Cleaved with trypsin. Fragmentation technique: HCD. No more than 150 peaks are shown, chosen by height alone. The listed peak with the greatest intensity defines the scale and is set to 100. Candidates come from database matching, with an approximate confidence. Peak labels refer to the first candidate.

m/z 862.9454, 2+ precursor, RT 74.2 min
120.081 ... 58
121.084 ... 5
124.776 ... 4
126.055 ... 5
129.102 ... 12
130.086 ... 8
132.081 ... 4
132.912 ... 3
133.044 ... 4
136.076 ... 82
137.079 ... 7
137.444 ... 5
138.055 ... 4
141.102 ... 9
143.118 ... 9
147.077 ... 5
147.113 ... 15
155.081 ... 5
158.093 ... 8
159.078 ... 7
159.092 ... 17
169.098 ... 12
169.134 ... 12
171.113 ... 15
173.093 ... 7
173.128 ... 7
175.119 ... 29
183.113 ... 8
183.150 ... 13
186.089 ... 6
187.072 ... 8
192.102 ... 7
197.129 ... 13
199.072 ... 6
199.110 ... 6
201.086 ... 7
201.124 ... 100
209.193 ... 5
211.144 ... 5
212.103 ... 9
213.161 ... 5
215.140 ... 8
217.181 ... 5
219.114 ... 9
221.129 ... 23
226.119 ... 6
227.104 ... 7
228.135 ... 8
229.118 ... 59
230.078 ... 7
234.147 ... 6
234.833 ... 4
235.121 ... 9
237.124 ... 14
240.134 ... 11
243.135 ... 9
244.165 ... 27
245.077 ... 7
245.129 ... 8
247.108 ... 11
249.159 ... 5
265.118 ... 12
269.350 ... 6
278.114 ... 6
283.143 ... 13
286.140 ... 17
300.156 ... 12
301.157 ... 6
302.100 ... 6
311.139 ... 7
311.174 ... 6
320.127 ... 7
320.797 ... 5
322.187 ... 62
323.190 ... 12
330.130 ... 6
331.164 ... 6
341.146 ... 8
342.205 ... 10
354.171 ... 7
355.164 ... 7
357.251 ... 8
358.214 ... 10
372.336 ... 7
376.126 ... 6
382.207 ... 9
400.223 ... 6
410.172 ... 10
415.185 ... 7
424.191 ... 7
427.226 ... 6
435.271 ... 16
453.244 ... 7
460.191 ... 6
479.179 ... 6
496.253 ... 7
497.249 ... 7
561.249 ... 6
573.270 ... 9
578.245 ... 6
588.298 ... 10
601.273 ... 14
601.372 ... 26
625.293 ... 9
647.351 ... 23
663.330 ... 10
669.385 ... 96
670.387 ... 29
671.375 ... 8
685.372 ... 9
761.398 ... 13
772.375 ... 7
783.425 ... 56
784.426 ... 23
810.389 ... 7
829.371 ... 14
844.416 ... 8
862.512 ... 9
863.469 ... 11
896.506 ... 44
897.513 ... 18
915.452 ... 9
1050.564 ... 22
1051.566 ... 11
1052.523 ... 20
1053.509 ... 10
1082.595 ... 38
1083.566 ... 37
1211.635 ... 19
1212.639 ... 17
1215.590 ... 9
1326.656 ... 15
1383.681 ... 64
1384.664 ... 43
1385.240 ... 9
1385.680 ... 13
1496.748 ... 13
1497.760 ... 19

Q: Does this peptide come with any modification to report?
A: Nope.

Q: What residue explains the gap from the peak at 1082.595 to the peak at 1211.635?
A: That is a gap of 129.040, so it matches glutamate (E) (residue mass 129.043).

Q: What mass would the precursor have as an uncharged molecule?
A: Result 1723.876 Da; calc: (m/z − 1.00728) × 2.

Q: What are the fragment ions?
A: 175.119 -> y1 +R, 322.187 -> y2 +F, 435.271 -> y3 +L, 669.385 -> y5 +PH, 783.425 -> y6 +N, 896.506 -> y7 +L, 1082.595 -> y8 +W, 1211.635 -> y9 +E, 1326.656 -> y10 +D, 1383.681 -> y11 +G, 1496.748 -> y12 +L, 229.118 -> b2 +DI, 342.205 -> b3 +L, 829.371 -> b7, 158.093 -> y1-NH3, 201.124 -> a2, 143.118 -> internal LG-CO, 171.113 -> internal LG, 212.103 -> internal NP, 228.135 -> internal LN, 235.121 -> internal PH, 245.077 -> internal DE, 286.140 -> internal LGD, 302.100 -> internal GDE, 415.185 -> internal LGDE, 120.081 -> imm(F), 159.092 -> imm(W), 121.084 -> imm(F)+i, 323.190 -> y2+i, 670.387 -> y5+i, 784.426 -> y6+i, 897.513 -> y7+i, 1212.639 -> y9+i, 1497.760 -> y12+i

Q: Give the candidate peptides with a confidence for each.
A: DILGDEWLNPHLFR (confidence 99%)